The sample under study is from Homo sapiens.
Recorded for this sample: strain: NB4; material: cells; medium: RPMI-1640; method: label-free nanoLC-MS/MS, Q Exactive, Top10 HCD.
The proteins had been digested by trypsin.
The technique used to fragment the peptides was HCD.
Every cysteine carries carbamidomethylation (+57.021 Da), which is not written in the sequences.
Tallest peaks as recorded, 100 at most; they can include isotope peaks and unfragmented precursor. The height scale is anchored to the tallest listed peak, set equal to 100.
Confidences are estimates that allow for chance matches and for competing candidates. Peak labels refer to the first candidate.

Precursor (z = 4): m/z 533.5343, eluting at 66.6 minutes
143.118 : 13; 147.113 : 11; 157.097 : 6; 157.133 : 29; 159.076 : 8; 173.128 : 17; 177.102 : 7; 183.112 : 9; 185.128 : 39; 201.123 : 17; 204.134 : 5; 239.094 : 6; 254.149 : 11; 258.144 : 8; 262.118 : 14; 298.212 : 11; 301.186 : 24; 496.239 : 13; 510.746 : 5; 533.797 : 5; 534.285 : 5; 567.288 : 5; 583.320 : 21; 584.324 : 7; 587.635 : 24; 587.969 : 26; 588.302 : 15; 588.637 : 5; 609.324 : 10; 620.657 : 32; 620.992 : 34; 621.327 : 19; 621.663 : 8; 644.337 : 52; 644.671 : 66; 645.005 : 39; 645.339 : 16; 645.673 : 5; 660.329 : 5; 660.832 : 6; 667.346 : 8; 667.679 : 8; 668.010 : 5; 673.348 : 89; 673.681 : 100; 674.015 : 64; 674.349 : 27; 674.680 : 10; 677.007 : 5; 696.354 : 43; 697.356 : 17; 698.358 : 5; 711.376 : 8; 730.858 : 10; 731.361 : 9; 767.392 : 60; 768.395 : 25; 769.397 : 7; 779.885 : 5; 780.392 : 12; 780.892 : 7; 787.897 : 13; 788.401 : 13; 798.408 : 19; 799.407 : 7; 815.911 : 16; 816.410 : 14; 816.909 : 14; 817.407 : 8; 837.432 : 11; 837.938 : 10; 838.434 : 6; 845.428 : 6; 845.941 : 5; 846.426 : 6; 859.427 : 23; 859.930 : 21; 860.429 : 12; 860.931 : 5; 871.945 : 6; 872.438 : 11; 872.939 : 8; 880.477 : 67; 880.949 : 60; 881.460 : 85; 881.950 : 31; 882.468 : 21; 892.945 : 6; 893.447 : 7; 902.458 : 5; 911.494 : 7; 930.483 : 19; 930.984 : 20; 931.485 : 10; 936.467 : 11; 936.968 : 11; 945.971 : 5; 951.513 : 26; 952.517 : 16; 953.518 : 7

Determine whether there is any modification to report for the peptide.
No reportable modification.

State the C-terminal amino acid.
Lysine, written K.

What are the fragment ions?
m/z 147.11: y1
m/z 173.13: a2
m/z 183.11: b2-18
m/z 201.12: b2
m/z 204.13: y2
m/z 254.15: b3-18
m/z 258.14: int SAV
m/z 301.19: y3
m/z 587.64: y16^3
m/z 587.97: y16^3 iso1
m/z 588.30: y16^3 iso2
m/z 588.64: y16^3 iso3
m/z 620.66: y17^3
m/z 620.99: y17^3 iso1
m/z 621.33: y17^3 iso2
m/z 621.66: y17^3 iso3
m/z 644.34: y18^3
m/z 644.67: y18^3 iso1
m/z 645.01: y18^3 iso2
m/z 645.34: y18^3 iso3
m/z 673.35: y19^3
m/z 673.68: y19^3 iso1
m/z 674.02: y19^3 iso2
m/z 674.35: y19^3 iso3
m/z 787.90: y14^2
m/z 788.40: y14^2 iso1
m/z 837.43: y15^2
m/z 837.94: y15^2 iso1
m/z 838.43: y15^2 iso2
m/z 871.95: y16-18^2
m/z 872.44: y16-17^2
m/z 872.94: y16-17^2 iso1
m/z 880.95: y16^2
m/z 930.48: y17^2
m/z 930.98: y17^2 iso1
m/z 931.49: y17^2 iso2

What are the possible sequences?
ISAVSVAERVAFERGEEPGK - confident